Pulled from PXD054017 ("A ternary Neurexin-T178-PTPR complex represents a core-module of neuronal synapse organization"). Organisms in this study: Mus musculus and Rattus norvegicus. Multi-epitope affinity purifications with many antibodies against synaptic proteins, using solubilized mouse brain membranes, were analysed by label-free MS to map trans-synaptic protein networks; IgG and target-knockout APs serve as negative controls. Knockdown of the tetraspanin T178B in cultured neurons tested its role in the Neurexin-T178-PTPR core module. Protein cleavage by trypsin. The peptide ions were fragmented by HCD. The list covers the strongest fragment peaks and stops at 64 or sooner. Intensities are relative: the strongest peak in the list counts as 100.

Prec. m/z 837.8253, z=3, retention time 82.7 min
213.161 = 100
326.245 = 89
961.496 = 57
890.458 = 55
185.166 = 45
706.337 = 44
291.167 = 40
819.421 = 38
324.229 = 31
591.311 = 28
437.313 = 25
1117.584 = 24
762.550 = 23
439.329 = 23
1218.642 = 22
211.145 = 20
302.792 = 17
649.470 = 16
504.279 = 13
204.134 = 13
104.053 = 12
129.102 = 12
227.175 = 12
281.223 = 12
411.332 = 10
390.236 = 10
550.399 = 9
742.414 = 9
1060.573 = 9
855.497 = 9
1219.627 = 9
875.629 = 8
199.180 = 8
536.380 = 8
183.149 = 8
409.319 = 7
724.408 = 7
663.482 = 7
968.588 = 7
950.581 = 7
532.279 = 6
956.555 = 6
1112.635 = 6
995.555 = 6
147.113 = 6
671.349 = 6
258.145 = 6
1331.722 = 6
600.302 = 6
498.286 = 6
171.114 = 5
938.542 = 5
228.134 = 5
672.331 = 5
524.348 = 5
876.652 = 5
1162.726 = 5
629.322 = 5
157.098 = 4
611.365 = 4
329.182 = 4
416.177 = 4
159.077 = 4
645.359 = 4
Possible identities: {"LVILPLIISSMITGVAALDSNVSGK": "99%"}
Elemental formula: C113H199N27O34S; Precursor mass error: +5.9 ppm; Explained intensity: 83%; Source protein: Excitatory amino acid transporter 3 (Slc1a1, P51907); Position in protein: 65-89; Protein's organism: Rattus norvegicus; Measured neutral mass: 2510.454 Da; Order not shown by the fragments: L1-V2, S9-M11
What each peak is: 147.113 [y1+] | 204.134 [y2+] | 291.167 [y3+] | 390.236 [y4+] | 504.279 [y5+] | 591.311 [y6+] | 706.337 [y7+] | 819.421 [y8+] | 890.458 [y9+] | 961.496 [y10+] | 1060.573 [y11+] | 1117.584 [y12+] | 1218.642 [y13+] | 1331.722 [y14+] | 213.161 [b2+] | 326.245 [b3+] | 439.329 [b4+] | 536.380 [b5+] | 649.470 [b6+] | 762.550 [b7+] | 875.629 [b8+] | 129.102 [y1-H2O+] | 1162.726 [b11-H2O+] | 185.166 [a2+] | 411.332 [a4+] | 157.098 [GV internal] | 159.077 [TG internal] | 171.114 [VA internal] | 183.149 [LP-CO internal] | 199.180 [IL-CO internal] | 211.145 [LP internal] | 227.175 [IL internal] | 228.134 [GVA internal] | 258.145 [TGV internal] | 324.229 [ILP internal] | 329.182 [TGVA internal] | 416.177 [DSNV internal] | 437.313 [ILPL internal] | 524.348 [PLIIS internal] | 104.053 [imm. M]